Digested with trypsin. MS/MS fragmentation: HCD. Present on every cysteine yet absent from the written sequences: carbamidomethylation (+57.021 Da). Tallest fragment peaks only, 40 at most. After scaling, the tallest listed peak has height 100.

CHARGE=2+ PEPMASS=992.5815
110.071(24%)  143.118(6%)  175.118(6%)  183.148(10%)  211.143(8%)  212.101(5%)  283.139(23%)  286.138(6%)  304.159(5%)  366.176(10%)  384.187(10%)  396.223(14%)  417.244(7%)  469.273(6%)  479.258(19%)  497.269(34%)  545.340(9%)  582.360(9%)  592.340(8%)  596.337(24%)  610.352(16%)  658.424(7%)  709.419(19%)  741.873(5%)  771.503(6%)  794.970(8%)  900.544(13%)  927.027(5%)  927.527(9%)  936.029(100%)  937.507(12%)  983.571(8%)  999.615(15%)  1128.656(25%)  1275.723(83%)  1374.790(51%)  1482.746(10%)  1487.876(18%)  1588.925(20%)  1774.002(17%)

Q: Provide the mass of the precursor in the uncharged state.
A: The expression (m/z − 1.00728) × 2 evaluates to 1983.148 Da.

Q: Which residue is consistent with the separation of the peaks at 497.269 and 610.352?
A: The spacing of 113.083 matches leucine or isoleucine (L/I), whose residue mass is 113.084.

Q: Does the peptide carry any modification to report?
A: No, none to report.

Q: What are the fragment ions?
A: 175.118 y1 | 304.159 y2 | 417.244 y3 | 545.340 y4 | 658.424 y5 | 771.503 y6 | 900.544 y7 | 999.615 y8 | 1128.656 y9 | 1275.723 y10 | 1374.790 y11 | 1487.876 y12 | 1588.925 y13 | 794.970 y13²⁺ | 1774.002 y16 | 936.029 y17²⁺ | 211.143 b2 | 396.223 b5 | 497.269 b6 | 610.352 b7 | 709.419 b8 | 927.027 y17-H2O²⁺ | 479.258 b6-H2O | 592.340 b7-H2O | 183.148 a2 | 469.273 a6 | 582.360 a7 | 983.571 p-H2O²⁺ | 212.101 internal PGG | 283.139 internal PGGA | 384.187 internal PGGAT | 927.527 y17-H2O²⁺ iso1

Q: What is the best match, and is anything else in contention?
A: IPGGATLVFEVELLKIER 99%

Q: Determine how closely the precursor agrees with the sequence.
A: The deviation from the calculated m/z of 992.5775 is +4.0 ppm.

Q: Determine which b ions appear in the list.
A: b2, b5, b6, b7 and b8.

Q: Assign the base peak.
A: You are looking at y17²⁺ at m/z 936.029, which corresponds to the last 17 residues (PGGATLVFEVELLKIER), charge 2+.